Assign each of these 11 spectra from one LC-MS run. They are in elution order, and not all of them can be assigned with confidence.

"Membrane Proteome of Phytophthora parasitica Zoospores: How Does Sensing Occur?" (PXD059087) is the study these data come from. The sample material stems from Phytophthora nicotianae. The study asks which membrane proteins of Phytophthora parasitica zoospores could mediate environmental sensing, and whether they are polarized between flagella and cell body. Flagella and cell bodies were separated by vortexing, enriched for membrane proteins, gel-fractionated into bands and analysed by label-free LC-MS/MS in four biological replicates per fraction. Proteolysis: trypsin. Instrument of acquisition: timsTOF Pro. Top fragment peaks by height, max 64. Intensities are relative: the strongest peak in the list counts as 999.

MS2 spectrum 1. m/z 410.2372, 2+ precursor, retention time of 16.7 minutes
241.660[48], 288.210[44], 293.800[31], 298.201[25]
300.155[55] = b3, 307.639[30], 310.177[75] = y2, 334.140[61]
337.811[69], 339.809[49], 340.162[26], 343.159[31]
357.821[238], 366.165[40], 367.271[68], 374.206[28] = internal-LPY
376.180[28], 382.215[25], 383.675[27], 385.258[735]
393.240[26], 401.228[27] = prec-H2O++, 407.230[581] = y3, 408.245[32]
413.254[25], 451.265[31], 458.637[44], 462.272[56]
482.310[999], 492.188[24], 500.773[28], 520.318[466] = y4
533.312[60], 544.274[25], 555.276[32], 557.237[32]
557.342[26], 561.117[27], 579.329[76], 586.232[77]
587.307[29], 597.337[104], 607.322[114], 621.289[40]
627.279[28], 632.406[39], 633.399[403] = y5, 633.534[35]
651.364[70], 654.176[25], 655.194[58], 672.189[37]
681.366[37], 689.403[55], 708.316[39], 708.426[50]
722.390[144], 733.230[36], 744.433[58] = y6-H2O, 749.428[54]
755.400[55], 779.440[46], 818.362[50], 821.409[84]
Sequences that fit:
- GEILPYK (about even)

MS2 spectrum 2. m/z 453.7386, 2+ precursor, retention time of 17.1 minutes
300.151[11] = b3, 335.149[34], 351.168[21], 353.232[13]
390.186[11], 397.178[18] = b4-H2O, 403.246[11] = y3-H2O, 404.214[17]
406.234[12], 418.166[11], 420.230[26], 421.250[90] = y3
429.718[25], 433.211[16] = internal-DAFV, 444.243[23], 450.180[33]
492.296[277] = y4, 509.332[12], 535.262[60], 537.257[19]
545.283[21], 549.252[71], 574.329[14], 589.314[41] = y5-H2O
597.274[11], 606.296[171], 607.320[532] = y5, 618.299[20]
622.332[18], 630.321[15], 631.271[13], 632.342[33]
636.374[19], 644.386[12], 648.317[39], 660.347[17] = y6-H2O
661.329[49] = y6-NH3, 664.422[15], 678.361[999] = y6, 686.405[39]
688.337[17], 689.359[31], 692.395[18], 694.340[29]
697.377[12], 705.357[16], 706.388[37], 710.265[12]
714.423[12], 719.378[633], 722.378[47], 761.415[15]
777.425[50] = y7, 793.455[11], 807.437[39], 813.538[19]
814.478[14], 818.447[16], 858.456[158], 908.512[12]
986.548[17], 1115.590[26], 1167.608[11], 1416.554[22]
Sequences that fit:
- EVADAFVR (highly likely)
Probable second peptide in the scan: VFEKPIVVDC(+57.02)R [z=3] - y2 335.149, y3 450.180, y5 648.317, b6 714.423, y7 858.456, y8 986.548, y9 1115.590

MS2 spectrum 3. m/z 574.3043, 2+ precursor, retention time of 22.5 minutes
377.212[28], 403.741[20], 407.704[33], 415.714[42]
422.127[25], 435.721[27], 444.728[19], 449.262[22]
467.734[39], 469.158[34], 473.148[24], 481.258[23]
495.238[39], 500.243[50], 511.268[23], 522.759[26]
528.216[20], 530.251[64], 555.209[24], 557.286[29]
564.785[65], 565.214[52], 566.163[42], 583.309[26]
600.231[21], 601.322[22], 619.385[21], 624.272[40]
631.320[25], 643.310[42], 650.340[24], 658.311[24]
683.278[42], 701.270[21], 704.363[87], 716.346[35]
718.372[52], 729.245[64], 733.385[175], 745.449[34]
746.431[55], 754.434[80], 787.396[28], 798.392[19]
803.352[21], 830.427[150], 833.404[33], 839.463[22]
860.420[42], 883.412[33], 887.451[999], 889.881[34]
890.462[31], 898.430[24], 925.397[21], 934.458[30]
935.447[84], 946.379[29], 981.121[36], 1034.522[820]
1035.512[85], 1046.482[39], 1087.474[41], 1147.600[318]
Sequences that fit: no reliable match

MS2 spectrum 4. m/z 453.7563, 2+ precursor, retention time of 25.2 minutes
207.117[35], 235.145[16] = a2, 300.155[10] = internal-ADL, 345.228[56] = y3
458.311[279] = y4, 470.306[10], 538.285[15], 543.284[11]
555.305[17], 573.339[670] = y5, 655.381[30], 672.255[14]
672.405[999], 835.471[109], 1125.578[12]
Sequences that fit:
- VYADLVAR (more likely than not)

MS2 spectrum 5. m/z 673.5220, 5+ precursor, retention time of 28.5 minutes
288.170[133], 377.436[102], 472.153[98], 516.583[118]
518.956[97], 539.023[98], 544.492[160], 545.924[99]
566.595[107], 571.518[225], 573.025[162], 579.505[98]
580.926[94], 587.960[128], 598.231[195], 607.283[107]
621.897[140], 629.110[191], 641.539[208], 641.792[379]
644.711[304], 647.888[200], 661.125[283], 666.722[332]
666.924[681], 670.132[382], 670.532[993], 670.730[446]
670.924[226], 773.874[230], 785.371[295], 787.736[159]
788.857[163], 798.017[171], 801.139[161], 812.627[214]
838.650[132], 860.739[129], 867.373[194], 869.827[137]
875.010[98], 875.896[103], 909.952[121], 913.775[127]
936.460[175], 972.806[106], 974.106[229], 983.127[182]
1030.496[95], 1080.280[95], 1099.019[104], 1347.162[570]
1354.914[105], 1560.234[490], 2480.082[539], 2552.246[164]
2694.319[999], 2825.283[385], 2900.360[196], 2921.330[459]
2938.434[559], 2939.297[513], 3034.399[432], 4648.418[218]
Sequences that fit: unidentified

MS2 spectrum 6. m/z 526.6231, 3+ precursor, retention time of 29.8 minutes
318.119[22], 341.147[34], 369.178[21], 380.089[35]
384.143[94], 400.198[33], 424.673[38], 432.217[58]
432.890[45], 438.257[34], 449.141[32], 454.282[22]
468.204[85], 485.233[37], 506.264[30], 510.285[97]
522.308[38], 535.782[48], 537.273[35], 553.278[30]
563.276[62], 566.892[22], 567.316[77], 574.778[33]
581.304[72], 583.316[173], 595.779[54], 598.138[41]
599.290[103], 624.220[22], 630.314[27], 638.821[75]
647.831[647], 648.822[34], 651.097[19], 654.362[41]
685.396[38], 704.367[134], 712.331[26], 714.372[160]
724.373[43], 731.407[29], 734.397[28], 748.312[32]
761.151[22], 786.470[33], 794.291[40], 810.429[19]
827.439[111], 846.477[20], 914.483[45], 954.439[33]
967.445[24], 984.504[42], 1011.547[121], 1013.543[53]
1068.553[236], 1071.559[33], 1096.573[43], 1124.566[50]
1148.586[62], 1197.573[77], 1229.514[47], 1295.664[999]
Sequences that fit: unidentified

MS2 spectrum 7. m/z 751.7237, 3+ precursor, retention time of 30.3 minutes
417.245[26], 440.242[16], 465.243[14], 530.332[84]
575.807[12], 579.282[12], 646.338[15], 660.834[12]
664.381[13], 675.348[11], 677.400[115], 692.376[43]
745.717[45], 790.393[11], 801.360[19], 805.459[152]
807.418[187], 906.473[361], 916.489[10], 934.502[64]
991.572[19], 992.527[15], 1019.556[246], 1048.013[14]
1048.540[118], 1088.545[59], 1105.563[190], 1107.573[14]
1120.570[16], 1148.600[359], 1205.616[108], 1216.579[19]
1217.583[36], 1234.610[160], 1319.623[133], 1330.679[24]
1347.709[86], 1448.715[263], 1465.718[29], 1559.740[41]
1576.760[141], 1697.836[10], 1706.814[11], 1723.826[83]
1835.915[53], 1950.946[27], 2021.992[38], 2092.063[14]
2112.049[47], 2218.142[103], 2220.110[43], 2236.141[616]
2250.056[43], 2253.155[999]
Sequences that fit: unassigned

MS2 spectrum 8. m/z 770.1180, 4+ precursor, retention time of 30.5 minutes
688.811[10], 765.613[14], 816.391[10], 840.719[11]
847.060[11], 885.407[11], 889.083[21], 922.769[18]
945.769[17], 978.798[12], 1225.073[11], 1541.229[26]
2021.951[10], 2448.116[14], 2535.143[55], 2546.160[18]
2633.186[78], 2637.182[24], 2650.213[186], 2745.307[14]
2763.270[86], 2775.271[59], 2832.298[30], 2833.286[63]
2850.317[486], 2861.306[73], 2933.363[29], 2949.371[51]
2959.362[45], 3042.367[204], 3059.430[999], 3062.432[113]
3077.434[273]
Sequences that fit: no reliable match

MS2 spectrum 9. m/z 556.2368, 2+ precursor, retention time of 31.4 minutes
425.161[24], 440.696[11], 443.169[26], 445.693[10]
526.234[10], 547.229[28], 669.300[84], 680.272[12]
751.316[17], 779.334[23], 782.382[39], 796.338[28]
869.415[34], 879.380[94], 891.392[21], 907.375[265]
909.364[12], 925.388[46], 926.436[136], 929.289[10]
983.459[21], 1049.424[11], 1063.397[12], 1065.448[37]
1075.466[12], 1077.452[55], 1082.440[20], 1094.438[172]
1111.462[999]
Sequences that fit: unassigned

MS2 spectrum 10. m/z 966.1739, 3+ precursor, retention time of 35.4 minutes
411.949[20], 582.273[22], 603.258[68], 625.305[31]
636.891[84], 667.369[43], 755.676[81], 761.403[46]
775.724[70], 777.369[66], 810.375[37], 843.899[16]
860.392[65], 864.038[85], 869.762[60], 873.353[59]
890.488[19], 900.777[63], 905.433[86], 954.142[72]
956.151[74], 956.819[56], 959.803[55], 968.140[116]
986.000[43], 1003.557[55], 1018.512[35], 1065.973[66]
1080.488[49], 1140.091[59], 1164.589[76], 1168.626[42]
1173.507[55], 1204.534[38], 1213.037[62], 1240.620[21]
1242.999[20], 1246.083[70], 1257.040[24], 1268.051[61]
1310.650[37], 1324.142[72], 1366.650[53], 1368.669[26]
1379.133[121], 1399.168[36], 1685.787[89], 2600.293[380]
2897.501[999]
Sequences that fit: unidentified

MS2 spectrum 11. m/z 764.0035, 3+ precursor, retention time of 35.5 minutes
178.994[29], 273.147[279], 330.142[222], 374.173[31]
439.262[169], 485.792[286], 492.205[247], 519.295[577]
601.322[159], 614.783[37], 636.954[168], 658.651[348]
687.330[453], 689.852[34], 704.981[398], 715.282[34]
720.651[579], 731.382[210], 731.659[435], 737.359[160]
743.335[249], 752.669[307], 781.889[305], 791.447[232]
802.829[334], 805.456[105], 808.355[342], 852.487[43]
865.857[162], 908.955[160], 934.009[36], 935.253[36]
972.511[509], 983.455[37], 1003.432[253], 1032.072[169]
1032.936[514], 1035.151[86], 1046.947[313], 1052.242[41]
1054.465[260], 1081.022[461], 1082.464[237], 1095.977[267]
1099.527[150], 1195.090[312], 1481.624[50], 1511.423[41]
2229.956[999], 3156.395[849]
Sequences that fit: unknown